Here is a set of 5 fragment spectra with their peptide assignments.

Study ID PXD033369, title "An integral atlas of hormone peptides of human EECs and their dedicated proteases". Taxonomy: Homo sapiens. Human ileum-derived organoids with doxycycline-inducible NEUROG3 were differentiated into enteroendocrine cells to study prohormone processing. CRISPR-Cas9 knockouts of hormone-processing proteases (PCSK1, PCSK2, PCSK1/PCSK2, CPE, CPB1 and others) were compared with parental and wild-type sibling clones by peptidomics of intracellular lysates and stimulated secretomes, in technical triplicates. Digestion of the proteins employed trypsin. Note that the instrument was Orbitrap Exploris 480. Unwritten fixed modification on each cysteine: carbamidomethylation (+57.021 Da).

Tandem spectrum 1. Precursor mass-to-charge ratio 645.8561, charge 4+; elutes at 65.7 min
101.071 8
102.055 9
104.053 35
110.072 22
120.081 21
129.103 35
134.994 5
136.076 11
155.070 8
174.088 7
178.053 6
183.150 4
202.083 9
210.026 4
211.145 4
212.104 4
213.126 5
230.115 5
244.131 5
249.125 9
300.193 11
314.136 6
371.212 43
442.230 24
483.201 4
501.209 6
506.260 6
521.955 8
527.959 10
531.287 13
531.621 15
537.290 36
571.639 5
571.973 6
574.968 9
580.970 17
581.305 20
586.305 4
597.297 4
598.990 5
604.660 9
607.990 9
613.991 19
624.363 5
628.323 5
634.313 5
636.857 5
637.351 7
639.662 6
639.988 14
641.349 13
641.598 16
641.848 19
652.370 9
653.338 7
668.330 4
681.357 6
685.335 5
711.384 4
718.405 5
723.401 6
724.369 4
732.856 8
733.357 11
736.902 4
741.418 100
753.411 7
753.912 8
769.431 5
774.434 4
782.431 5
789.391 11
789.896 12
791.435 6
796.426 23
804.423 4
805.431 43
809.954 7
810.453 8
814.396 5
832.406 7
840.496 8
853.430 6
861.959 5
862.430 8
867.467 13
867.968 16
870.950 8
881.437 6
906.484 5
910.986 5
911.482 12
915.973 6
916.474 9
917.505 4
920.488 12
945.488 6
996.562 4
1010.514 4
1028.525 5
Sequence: EFSHIAFLTIKGAGHMVPTDKPLA (90%)
Matched peaks:
- a1+, 102.055
- Imm-M, 104.053
- Imm-H, 110.072
- Imm-F, 120.081
- internal PL-CO, 183.150
- internal PL, 211.145
- internal DK, 244.131
- a2+, 249.125
- y3+, 300.193
- internal PTD, 314.136
- y7++, 371.212
- internal PTDK, 442.230
- b4-H2O+, 483.201
- b4+, 501.209
- b15+++, 537.290
- b16+++, 580.970
- b16+++ iso1, 581.305
- b17+++, 613.991
- precursor-H2O++++, 641.349
- precursor-NH3++++, 641.598
- precursor-NH3++++ iso1, 641.848
- internal PTDKPL, 652.370
- b6+, 685.335
- y14++, 711.384
- y7-H2O+, 723.401
- b14++, 736.902
- y7+, 741.418
- b15-H2O++, 796.426
- b15++, 805.431
- b7-H2O+, 814.396
- b7+, 832.406
- b16-NH3++, 862.430
- b16++, 870.950
- b17-H2O++, 911.482
- b17++, 920.488
- b8+, 945.488
- b9-H2O+, 1028.525

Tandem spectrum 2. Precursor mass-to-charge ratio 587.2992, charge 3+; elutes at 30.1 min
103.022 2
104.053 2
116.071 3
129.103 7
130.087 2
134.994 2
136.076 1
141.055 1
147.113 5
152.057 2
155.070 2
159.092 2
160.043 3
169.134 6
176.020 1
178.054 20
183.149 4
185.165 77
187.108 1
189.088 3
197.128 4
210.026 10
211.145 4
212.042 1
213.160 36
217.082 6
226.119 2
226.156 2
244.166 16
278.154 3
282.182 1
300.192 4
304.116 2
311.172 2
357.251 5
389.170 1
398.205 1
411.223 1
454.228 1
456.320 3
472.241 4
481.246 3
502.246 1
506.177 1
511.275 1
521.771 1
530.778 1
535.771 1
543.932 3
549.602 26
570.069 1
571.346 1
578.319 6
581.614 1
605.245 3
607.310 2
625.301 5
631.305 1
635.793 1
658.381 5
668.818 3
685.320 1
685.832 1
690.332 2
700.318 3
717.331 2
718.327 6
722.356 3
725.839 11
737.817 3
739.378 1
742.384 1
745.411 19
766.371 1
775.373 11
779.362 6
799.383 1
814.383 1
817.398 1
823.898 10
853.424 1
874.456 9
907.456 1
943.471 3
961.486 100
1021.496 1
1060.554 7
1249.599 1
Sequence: LPVNSPMNKGDTEVMK (99%)
Matched peaks:
- Imm-M, 104.053
- y1-H2O+, 129.103
- y1-NH3+, 130.087
- y1+, 147.113
- a2+, 183.149
- b2+, 211.145
- y2+, 278.154
- y8++, 454.228
- y9-H2O++, 502.246
- y15+++, 549.602
- y5+, 607.310
- y11++, 625.301
- y12++, 668.818
- y13-NH3++, 717.331
- b7-NH3+, 722.356
- y13++, 725.839
- b7+, 739.378
- y14-H2O++, 766.371
- y14++, 775.373
- y7+, 779.362
- y15++, 823.898
- b8+, 853.424
- y8+, 907.456
- y9+, 1021.496
- y11+, 1249.599

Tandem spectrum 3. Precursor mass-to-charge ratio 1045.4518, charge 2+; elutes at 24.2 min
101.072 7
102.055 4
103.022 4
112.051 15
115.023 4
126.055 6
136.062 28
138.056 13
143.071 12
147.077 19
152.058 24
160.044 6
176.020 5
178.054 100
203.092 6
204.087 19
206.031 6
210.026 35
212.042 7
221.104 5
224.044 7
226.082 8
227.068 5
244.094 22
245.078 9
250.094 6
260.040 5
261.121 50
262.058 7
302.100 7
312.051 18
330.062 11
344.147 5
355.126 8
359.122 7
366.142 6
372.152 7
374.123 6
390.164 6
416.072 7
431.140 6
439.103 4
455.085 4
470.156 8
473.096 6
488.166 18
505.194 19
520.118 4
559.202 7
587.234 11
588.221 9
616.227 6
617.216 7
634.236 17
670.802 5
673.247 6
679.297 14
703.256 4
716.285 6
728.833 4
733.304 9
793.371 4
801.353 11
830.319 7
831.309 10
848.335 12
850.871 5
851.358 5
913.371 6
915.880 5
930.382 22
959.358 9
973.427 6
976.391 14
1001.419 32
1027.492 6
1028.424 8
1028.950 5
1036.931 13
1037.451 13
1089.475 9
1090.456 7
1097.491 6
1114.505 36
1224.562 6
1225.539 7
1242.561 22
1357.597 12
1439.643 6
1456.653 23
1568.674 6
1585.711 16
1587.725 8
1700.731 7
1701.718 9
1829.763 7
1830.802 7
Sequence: DGEEQNKEALQDVEDENQ (98%)
Matched peaks:
- Imm-Q, 101.072
- Imm-E, 102.055
- y1+, 147.077
- internal ED-H2O, 227.068
- y2-NH3+, 244.094
- internal ED, 245.078
- y2+, 261.121
- b3+, 302.100
- internal DVE, 344.147
- internal DEN, 359.122
- y3-H2O+, 372.152
- internal EDE, 374.123
- y3+, 390.164
- b4+, 431.140
- y4-NH3+, 488.166
- y4+, 505.194
- b5+, 559.202
- y5-H2O+, 616.227
- y5-NH3+, 617.216
- y5+, 634.236
- b6+, 673.247
- b12++, 679.297
- y6-NH3+, 716.285
- b13++, 728.833
- y6+, 733.304
- b7+, 801.353
- y7-H2O+, 830.319
- y7-NH3+, 831.309
- y7+, 848.335
- b15++, 850.871
- b8-NH3+, 913.371
- b8+, 930.382
- y8-NH3+, 959.358
- a9+, 973.427
- y8+, 976.391
- b9+, 1001.419
- precursor-NH3++, 1036.931
- y9+, 1089.475
- b10-NH3+, 1097.491
- b10+, 1114.505
- b11-H2O+, 1224.562
- b11-NH3+, 1225.539
- b11+, 1242.561
- b12+, 1357.597
- b13-NH3+, 1439.643
- b13+, 1456.653
- b14-NH3+, 1568.674
- b14+, 1585.711
- b15+, 1700.731
- b16+, 1829.763

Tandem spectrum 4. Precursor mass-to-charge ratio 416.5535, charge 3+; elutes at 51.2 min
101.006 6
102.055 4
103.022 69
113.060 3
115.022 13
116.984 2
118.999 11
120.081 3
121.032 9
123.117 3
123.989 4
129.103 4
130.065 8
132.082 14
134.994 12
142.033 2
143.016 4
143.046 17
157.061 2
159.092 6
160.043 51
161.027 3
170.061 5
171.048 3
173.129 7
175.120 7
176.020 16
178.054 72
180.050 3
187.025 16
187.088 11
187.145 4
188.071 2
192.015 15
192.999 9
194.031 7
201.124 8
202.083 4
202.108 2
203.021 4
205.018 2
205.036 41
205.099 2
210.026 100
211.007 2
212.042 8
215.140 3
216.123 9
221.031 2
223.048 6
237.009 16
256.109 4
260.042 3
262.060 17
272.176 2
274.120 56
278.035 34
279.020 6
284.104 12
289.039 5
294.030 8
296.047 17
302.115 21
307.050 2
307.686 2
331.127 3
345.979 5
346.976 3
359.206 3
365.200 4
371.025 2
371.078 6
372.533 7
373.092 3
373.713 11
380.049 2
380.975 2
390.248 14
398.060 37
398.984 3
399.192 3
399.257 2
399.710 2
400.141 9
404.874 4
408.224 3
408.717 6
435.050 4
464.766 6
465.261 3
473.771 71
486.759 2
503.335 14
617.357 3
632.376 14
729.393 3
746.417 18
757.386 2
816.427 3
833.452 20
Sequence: DWLSNELSKR (99%)
Matched peaks:
- Imm-E, 102.055
- Imm-W, 159.092
- y1+, 175.120
- a2+, 274.120
- b2-H2O+, 284.104
- b2+, 302.115
- y5-H2O++, 307.686
- internal SNE, 331.127
- y6-NH3++, 365.200
- y6++, 373.713
- y3+, 390.248
- y7-H2O++, 408.224
- y7-NH3++, 408.717
- y8-H2O++, 464.766
- y8-NH3++, 465.261
- y8++, 473.771
- y4+, 503.335
- y5+, 632.376
- y6-NH3+, 729.393
- y6+, 746.417
- y7-NH3+, 816.427
- y7+, 833.452

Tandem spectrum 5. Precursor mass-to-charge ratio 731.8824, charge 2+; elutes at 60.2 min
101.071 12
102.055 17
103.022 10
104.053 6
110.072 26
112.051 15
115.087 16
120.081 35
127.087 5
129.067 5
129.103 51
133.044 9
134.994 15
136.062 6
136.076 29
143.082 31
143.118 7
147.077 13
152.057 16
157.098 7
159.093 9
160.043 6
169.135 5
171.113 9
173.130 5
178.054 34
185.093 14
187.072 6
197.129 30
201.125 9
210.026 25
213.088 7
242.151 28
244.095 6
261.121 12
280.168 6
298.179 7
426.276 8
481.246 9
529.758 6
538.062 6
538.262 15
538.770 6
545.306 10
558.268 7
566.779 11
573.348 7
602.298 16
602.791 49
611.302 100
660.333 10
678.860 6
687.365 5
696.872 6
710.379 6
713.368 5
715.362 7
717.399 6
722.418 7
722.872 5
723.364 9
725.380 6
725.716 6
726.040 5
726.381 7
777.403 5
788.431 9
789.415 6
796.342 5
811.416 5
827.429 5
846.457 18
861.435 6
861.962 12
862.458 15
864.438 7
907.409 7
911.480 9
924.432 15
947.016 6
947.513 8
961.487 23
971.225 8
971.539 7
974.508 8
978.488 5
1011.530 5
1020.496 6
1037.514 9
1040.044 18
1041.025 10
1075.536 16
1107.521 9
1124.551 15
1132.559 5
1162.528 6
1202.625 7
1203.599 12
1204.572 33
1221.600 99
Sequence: AAVPSIKFCLDNGA (99%)
Matched peaks:
- a2+, 115.087
- Imm-F, 120.081
- y2-H2O+, 129.067
- Imm-C(cam), 133.044
- b2+, 143.082
- internal AV-CO, 143.118
- y2+, 147.077
- internal PS-CO, 157.098
- internal VP-CO, 169.135
- internal AV, 171.113
- internal SI-CO, 173.130
- internal PS, 185.093
- internal VP, 197.129
- internal SI, 201.125
- b3+, 242.151
- y3-NH3+, 244.095
- y3+, 261.121
- internal PSI-H2O, 280.168
- internal PSI, 298.179
- internal PSIK, 426.276
- y11-H2O++, 602.298
- y11-NH3++, 602.791
- y11++, 611.302
- precursor-H2O++, 722.872
- precursor-NH3++, 723.364
- y7+, 796.342
- y8-NH3+, 907.409
- y8+, 924.432
- b9+, 974.508
- y9-NH3+, 1020.496
- y9+, 1037.514
- y10-NH3+, 1107.521
- y10+, 1124.551
- b11+, 1202.625
- y11-H2O+, 1203.599
- y11-NH3+, 1204.572
- y11+, 1221.600